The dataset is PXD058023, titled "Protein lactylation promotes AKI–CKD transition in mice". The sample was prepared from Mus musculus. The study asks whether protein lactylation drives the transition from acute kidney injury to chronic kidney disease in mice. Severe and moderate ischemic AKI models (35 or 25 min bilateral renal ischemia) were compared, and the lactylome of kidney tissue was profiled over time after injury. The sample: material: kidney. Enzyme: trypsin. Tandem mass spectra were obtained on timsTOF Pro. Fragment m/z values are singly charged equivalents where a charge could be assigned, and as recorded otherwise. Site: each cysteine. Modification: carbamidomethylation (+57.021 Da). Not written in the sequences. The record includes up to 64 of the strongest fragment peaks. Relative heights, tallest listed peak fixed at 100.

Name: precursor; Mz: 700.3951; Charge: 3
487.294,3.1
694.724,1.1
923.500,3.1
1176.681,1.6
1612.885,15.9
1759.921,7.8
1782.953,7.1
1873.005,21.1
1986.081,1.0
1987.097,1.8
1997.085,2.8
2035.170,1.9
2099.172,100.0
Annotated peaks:
2099.172,prec
1873.005,y14
1612.885,y12
1759.921,y13
923.500,y7
487.294,b4
1987.097,y15+i
1176.681,b9
694.724,prec-NH3(3+)
1986.081,y15
Peptide: LLLM[+15.9949]PLK[+86.0368]HQPDFIYLR
Certainty: 0.40